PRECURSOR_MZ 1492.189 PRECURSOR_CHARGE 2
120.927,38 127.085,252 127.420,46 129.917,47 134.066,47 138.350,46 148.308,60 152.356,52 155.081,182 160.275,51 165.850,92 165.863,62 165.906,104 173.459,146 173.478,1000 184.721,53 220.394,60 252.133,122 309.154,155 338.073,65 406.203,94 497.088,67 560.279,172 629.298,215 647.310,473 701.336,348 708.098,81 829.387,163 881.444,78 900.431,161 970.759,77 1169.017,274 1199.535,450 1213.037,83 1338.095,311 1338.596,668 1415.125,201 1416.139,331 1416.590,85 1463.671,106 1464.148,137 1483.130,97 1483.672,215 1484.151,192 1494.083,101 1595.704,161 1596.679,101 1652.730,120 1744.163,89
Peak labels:
127.085 a2
155.081 b2
252.133 b3
309.154 b4
406.203 b5
560.279 b7
629.298 b8-18
647.310 b8
701.336 y7
829.387 y9
900.431 y10
1169.017 y25^2
1199.535 y13
1338.095 y29^2
1338.596 y29^2 iso1
1415.125 y31^2
1463.671 y32^2
1483.672 precursor-17^2
1595.704 y17
1652.730 y18
Sequence: GPPGPPGSPGPQGFTGPP[Oxidation]GEP[Oxidation]GEAGAPGAM[Oxidation]GPR
Probability correct: 0.25
Alternatives: GPPGPPGSPGPQGFTGP[Oxidation]PGEP[Oxidation]GEAGAP[Oxidation]GAMGPR (0.10)
Too few site-determining ions to place the modification firmly.

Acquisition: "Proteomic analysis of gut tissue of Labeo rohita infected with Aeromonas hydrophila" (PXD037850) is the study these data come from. The specimen is from Labeo rohita. Sample conditions: material: intestine tissue; treatment: vehicle (PBS injection); time: 48 hours post infection. Digestion: trypsin. Fragmentation by HCD; spectra measured on Orbitrap Fusion.